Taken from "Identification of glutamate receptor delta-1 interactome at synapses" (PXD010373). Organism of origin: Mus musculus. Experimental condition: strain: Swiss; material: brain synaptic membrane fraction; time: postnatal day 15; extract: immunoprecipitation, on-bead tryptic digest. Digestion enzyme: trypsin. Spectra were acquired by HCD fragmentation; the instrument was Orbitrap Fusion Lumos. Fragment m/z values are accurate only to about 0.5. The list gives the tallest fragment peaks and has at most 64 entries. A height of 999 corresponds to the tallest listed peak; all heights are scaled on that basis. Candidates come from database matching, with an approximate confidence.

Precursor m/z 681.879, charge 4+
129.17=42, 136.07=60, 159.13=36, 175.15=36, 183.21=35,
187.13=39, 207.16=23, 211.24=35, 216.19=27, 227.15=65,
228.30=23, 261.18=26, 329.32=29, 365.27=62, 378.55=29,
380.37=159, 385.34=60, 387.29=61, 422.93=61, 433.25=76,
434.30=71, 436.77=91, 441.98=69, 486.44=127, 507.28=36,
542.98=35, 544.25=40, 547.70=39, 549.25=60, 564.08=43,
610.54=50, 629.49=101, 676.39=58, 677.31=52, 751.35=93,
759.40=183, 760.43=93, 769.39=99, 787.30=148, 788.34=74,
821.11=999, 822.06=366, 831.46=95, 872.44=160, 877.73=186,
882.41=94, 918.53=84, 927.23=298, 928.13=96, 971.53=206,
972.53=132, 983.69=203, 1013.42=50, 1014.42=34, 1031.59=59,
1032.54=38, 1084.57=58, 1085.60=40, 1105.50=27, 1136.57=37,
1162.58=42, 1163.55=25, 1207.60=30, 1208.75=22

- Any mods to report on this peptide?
  No, none.

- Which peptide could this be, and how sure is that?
  AYSRPTPVVLPSSRIEVLPIDMGAR (confidence 99%)

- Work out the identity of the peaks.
  821.11: y15++ | 927.23: y17++ or b17++ | 971.53: y9 or b9 | 983.69: b18++ | 877.73: y16++ or b16++ | 759.40: y7 | 872.44: y8 or b8 | 380.37: y7++ | 760.43: y7 iso1 | 436.77: b8++ or y8++ | 387.29: b7++ | 549.25: y5 | 136.07: Imm-Y | 676.39: b6 | 1084.57: b10 | 1085.60: b10 iso1 | 175.15: y1 | 207.16: a2